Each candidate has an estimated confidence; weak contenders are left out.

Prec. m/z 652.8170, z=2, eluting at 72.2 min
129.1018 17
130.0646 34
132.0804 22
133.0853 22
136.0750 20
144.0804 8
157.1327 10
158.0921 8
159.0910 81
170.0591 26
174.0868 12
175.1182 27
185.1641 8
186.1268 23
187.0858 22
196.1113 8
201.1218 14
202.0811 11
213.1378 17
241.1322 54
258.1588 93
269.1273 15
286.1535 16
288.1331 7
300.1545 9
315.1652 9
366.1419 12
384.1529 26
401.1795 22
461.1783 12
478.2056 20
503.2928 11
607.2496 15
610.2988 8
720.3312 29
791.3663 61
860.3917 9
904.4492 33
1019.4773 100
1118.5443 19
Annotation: 158.0921 y1-NH3 | 159.0910 imm W | 175.1182 y1 | 258.1588 a2 | 286.1535 b2 | 300.1545 DIA internal | 401.1795 b3 | 461.1783 y3-NH3 | 478.2056 y3 | 607.2496 y4 | 720.3312 y5 | 791.3663 y6 | 904.4492 y7 | 1019.4773 y8 | 1118.5443 y9
Possible peptides:
1. WVDIALEC[Propionamide]ER [75%]
2. something unlisted [25%]
Observed mass: 1303.619 Da

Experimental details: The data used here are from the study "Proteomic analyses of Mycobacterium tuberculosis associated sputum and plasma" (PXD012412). The study covers Mycobacterium tuberculosis and Homo sapiens. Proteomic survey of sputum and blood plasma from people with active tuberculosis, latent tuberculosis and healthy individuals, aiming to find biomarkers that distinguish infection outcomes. Sample details: extract: FASP tryptic digest. The peptides result from digestion with trypsin. The spectra come from Q Exactive, and fragmentation was by HCD.